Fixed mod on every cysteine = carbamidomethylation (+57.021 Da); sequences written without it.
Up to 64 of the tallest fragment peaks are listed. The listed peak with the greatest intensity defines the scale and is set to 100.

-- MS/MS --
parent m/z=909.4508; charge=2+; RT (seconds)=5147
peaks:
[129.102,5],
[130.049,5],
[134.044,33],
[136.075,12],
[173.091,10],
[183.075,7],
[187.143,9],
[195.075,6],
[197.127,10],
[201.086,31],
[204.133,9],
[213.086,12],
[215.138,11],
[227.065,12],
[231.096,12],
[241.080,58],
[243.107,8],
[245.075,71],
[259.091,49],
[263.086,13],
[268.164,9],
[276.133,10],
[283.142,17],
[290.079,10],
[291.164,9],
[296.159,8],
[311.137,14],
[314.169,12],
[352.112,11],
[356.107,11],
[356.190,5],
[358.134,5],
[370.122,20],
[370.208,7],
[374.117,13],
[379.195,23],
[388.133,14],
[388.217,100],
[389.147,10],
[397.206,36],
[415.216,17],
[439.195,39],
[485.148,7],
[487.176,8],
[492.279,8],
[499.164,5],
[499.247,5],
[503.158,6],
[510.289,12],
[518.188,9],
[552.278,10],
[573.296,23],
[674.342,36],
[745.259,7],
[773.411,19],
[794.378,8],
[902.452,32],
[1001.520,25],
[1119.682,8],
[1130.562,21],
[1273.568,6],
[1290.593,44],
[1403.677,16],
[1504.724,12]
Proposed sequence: EALTLCEVEVTGQPSGK, probability 99%
Modifications: only the fixed ones | Elemental formula: C76H128N20O29S | Calculated mass: 1816.8877 Da | Intensity explained: 50% | Cleavages seen: 13 of 16 | Measured neutral mass: 1816.887 Da
Annotated peaks: {"y4": 388.22, "y12": 1290.59, "b4-H2O": 397.21, "y7": 674.34, "y9": 902.45, "b2": 201.09, "y10": 1001.52, "y6": 573.30, "y11": 1130.56, "y8": 773.41, "b4": 415.22, "y13": 1403.68, "b5-H2O": 510.29, "b3": 314.17, "y14": 1504.72, "internal LT": 215.14, "a2": 173.09, "internal CE": 290.08, "internal CEV": 389.15, "internal LT-H2O": 197.13, "y2": 204.13, "internal CEVE": 518.19, "internal LT-CO": 187.14, "y3": 291.16, "b3-H2O": 296.16, "y4-H2O": 370.21, "b2-H2O": 183.08, "y12-NH3": 1273.57, "y5-NH3": 499.25, "y1-H2O": 129.10}

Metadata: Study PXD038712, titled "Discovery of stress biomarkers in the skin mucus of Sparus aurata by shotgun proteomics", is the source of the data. Species of origin: Sparus aurata. Recorded for this sample: material: skin mucus; treatment: hypoxia. Digested with trypsin. The peptides were measured on Q Exactive.